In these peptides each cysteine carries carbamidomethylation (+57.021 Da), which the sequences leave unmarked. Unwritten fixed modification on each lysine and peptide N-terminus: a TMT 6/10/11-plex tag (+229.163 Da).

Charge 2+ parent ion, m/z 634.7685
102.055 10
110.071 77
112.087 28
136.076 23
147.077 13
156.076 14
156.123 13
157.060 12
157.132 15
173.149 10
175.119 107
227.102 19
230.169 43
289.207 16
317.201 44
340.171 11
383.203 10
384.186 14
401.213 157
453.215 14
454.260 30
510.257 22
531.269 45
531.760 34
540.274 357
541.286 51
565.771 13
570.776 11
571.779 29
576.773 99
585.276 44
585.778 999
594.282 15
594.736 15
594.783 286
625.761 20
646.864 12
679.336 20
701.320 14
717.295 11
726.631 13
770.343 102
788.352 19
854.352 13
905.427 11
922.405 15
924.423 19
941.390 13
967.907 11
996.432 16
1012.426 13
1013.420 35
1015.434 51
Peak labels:
mz,ion
175.119,y1
401.213,y3
317.201,b1
454.260,b2
541.286,b3
701.320,b4
383.203,y3-H2O
384.186,y3-NH3
717.295,y6-H3PO4
854.352,y7-H3PO4
770.343,b5-H3PO4
996.432,b7-H3PO4
289.207,a1
585.778,precursor-H3PO4++
625.761,precursor-H2O++
227.102,internal PE
102.055,imm. E
110.071,imm. H
112.087,imm. R-NH3
230.169,tag ion
Candidate sequences:
#1 SHSCS(+79.97)PER	confident
Elemental formula: C44[13C]4H79N15[15N]O20PS
Calculated monoisotopic mass: 1267.5219 Da
Cleavages seen: 6 of 7
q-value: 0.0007
Precursor neutral mass: 1267.522 Da
Order not shown by the fragments: P6-E7

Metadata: Source organism: Danio rerio. Conditions of this sample: material: liver; extract: IMAC phosphopeptide enrichment; tmt mix: wild type and elovl6 knockout livers. The protease here was trypsin. Fragment spectra were generated by HCD and measured on Q Exactive Plus.